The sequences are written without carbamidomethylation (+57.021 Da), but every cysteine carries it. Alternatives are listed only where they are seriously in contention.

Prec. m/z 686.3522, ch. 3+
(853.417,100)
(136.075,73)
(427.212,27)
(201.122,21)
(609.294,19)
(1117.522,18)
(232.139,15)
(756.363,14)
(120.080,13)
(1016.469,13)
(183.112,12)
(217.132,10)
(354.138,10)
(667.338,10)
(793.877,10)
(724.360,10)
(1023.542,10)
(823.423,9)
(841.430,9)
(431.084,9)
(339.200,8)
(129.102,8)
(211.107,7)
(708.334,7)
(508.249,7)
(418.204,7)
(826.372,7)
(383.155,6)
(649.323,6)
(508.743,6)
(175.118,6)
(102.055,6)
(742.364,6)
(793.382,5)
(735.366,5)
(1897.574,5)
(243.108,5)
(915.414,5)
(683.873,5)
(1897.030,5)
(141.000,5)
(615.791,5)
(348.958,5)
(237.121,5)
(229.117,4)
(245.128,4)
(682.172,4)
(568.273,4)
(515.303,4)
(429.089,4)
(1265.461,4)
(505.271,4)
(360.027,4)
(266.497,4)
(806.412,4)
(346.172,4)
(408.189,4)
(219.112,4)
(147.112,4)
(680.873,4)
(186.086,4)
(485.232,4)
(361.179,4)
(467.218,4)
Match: EGGQLTVGVVTYPFTFEGR (99%)
PTMs: none
Formula: C94H141N23O29
Calculated monoisotopic mass: 2056.0266 Da
Precursor error: +4.0 ppm
Explained intensity: 75%
Bond coverage: 12 of 18
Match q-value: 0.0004
Observed mass: 2056.035 Da
Peaks accounted for:
102.06	a1
120.08	imm. F
136.08	imm. Y
175.12	y1
183.11	int TV-H2O
186.09	int GQ
201.12	int TV
217.13	int PF-CO
232.14	y2
243.11	int GGQ
245.13	int PF
346.17	int PFT
354.14	b4-H2O
361.18	y3
408.19	int YPF
418.20	y7-H2O++
427.21	y7++
467.22	b5-H2O
485.23	b5
508.25	y4
508.74	y8++
568.27	b6-H2O
609.29	y5
649.32	y11-H2O++
667.34	b7-H2O
724.36	b8-H2O
742.36	b8
756.36	y6
823.42	b9-H2O
841.43	b9
853.42	y7
1016.47	y8
1023.54	b11-H2O
1117.52	y9

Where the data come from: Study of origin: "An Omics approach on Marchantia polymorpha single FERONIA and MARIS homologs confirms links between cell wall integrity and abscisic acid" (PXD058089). Source organism: Marchantia polymorpha. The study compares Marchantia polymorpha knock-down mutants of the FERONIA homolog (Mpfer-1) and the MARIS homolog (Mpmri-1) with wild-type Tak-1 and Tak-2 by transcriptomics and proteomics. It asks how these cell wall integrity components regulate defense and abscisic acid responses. Sample conditions: run type: fraction series; material: thallus with rhizoids; pooled conditions: Tak-1, Tak-2, Mpfer-1, Mpmri-1; extract: strong cation exchange fractionation; fraction: SCX fraction 6. The digestion used trypsin. Recorded with HCD fragmentation (instrument: Q Exactive Plus).